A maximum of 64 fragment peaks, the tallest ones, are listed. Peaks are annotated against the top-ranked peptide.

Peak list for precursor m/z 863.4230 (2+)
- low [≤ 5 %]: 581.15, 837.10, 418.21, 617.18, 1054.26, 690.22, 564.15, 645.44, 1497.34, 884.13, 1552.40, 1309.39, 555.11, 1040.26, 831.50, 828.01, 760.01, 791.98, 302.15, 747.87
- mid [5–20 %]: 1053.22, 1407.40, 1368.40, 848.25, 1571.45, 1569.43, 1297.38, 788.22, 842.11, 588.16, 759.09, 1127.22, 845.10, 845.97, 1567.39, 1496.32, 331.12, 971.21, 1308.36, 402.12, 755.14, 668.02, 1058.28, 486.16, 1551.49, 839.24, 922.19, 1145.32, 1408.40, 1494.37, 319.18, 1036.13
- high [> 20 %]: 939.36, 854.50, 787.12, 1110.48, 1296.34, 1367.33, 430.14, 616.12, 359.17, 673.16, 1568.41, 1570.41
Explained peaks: 319.18 y3, 331.12 a1, 359.17 b1, 402.12 a2, 418.21 y4, 430.14 b2, 564.15 y5-NH3, 581.15 y5, 588.16 a3, 616.12 b3, 617.18 b3 M+1, 668.02 y6, 673.16 b4, 755.14 y7, 759.09 a5, 787.12 b5, 788.22 b5 M+1, 842.11 y8, 854.50 precursor-H2O++, 884.13 b6, 922.19 y9-NH3, 939.36 y9, 971.21 b7, 1036.13 y10-NH3, 1040.26 b8-H2O, 1053.22 y10, 1054.26 y10 M+1, 1058.28 b8, 1110.48 y11, 1127.22 b9-H2O, 1145.32 b9, 1296.34 y12, 1297.38 y12 M+1, 1308.36 b10, 1309.39 b10 M+1, 1367.33 y13, 1368.40 y13 M+1, 1407.40 b11, 1408.40 b11 M+1, 1494.37 b12, 1551.49 b13, 1552.40 b13 M+1
Possible sequences:
1. [TMT6plex]-EAWGNPSSSYVSGR | 99%
Molecular formula: C72[13C]4H113N20[15N]O25
Calculated mass: 1724.8321 Da
Precursor error: -0.4 ppm
Intensity explained: 83%
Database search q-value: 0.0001
Residues the ladder does not order: none

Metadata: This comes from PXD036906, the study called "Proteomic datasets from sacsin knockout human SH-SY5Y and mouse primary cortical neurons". Species of origin: Mus musculus. Digested with trypsin. The peptide ions were fragmented by CID. Low-resolution MS/MS; allow 0.5 m/z on fragment masses.